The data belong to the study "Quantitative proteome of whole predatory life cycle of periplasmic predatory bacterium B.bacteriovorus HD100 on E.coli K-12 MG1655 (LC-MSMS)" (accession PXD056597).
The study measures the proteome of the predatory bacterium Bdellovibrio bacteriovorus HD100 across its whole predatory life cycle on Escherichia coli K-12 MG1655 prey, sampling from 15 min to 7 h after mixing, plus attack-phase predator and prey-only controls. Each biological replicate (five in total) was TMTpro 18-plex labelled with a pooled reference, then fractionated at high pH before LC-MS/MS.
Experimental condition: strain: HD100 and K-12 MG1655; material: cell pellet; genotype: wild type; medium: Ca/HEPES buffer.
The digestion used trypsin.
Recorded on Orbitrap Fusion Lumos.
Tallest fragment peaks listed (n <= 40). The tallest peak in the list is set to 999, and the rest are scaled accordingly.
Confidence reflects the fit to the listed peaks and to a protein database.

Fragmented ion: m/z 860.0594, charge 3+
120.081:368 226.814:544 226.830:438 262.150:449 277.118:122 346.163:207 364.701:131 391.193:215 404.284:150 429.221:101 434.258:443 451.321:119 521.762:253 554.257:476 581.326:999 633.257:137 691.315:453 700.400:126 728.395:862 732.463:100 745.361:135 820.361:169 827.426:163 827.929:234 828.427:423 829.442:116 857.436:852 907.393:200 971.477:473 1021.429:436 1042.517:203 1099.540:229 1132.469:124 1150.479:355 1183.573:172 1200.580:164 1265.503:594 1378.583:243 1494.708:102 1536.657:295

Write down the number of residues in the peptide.
It contains 19 residues.

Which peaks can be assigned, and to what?
262.150 is y2 +SR; 391.193 is y3 +E; 554.257 is y4 +Y; 691.315 is y5 +H; 346.163 is y5^2; 820.361 is y6 +E; 907.393 is y7 +S; 1021.429 is y8 +N; 1150.479 is y9 +E; 1265.503 is y10 +D; 633.257 is y10^2; 1378.583 is y11 +L; 1536.657 is y13 +GT; 434.258 is b1 +[+304.2071]-E; 581.326 is b2 +F; 728.395 is b3 +F; 857.436 is b4 +E; 971.477 is b5 +N; 1042.517 is b6 +A; 1099.540 is b7 +G; 1200.580 is b8 +T; 1132.469 is y9-H2O; 1183.573 is b8-NH3; 700.400 is a3; 829.442 is a4; 277.118 is int(FE); 120.081 is F immonium

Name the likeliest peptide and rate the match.
#1 [+304.2071]-EFFENAGTLDENSEHYESR (confidence 99%)

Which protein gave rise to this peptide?
Uncharacterized protein (Bd0857, Q6MPJ6), residues 30 to 48.

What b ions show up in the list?
b1, b2, b3, b4, b5, b6, b7 and b8.

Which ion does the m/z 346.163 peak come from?
m/z 346.163: y5^2, the last 5 residues (HYESR), charge 2+.

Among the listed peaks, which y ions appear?
y2, y3, y4, y5, y6, y7, y8, y9, y10, y11 and y13.